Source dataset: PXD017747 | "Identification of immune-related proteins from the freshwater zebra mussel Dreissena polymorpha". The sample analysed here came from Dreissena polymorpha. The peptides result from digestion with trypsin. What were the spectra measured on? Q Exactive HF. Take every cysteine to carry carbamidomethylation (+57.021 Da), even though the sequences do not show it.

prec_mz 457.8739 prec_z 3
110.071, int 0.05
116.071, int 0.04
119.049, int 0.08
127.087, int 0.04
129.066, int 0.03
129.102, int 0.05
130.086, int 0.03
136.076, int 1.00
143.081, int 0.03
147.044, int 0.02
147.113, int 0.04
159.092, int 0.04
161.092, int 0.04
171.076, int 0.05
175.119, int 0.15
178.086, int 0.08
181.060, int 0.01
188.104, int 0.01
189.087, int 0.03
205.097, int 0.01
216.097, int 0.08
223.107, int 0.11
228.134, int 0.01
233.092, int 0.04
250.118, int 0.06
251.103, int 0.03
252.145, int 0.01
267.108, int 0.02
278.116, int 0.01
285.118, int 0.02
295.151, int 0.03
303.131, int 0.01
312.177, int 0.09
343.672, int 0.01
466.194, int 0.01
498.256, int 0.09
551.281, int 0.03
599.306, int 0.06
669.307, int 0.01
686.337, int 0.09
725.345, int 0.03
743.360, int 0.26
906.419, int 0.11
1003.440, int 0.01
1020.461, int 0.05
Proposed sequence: YSTNYGSTWHR
Posterior probability: 0.99
Modifications: none
Molecular formula: C61H82N18O19
Monoisotopic mass: 1370.6004 Da
Mass error: -0.4 ppm
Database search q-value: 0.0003
Taxon: Dreissena polymorpha
Neutral mass: 1370.600 Da
Residues the ladder does not order: Y1-S2
Interpreted peaks: 110.071 is immonium H, 136.076 is immonium Y, 159.092 is immonium W, 161.092 is ST-CO internal, 171.076 is ST-H2O internal, 175.119 is y1, 188.104 is TN-CO internal, 189.087 is ST internal, 216.097 is TN internal, 223.107 is a2, 233.092 is b2-H2O, 250.118 is NY-CO internal, 251.103 is b2, 278.116 is NY internal, 285.118 is STN-H2O internal, 295.151 is y2-NH3, 303.131 is STN internal, 312.177 is y2, 343.672 is y5^2+, 466.194 is b4, 498.256 is y3, 599.306 is y4, 669.307 is y5-NH3, 686.337 is y5, 725.345 is y6-H2O, 743.360 is y6, 906.419 is y7, 1003.440 is y8-NH3, 1020.461 is y8